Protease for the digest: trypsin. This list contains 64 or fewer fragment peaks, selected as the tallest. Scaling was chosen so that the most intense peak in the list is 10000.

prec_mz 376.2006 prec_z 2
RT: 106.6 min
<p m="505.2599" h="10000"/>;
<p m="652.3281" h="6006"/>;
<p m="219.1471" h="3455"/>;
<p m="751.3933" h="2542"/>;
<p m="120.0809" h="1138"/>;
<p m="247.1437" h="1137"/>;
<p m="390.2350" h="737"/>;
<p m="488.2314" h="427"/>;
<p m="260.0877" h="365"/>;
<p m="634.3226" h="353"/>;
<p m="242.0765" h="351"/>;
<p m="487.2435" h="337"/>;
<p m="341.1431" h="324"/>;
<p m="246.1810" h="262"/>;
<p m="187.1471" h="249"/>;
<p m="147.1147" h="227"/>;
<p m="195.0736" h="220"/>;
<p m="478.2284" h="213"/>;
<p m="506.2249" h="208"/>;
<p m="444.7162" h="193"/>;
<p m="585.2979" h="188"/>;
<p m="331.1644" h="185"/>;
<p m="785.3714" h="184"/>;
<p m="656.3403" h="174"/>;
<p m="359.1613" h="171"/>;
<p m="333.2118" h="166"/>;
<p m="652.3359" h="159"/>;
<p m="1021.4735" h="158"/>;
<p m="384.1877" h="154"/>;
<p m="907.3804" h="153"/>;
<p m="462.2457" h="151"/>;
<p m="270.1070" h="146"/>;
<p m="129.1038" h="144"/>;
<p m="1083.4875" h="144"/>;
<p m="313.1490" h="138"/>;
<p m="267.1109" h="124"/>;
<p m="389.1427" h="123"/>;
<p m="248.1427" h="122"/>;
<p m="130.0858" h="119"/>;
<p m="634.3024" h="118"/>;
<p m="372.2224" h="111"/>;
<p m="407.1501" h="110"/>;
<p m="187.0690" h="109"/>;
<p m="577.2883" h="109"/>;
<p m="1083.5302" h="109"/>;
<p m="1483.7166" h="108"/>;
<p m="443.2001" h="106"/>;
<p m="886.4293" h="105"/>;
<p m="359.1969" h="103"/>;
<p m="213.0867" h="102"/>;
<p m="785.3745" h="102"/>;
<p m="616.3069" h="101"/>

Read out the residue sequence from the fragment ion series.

Neutral precursor mass: 750.387 Da, from m/z 376.2006 at charge 2+.

Series: y; read from: C-terminus; start: water plus a proton (19.018):
y1 147.1147: +128.0969 = K
y2 246.1810: +99.0663 = V
y3 333.2118: +87.0308 = S
y4 390.2350: +57.0232 = G
y5 505.2599: +115.0249 = a mass that would fit D
y6 652.3281: +147.0682 = F
Difference between MH+ and the last y ion: 99.07 = V

b ions read from the N-terminal end; the starting point is a proton (1.007):
b2 247.1437: +246.1364 = a gap, perhaps F + V
b ion 506.2249: +259.0812 = a gap, perhaps C(+57.02) + V, or M + Q
From the last b ion to the whole peptide (MH+, less water): 227.16 = a gap, perhaps K + V

Sequence with mass gaps: VF<115.0249>GSVK.

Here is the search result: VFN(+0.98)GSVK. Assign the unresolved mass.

N(+0.98) accounts for the 115.0249 gap (calc. 115.027).
The peptide's calculated mass is 750.391 Da.

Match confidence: confident, 99%
What each peak is: [(147.1147, "y1"), (246.1810, "y2"), (333.2118, "y3"), (390.2350, "y4"), (505.2599, "y5"), (652.3281, "y6"), (247.1437, "b2"), (506.2249, "b5"), (129.1038, "y1-H2O"), (130.0858, "y1-NH3"), (372.2224, "y4-H2O"), (487.2435, "y5-H2O"), (488.2314, "y5-NH3"), (634.3226, "y6-H2O"), (219.1471, "a2"), (478.2284, "a5"), (751.3933, "p"), (242.0765, "int N(+0.98)GS-H2O"), (260.0877, "int N(+0.98)GS"), (120.0809, "F immonium")]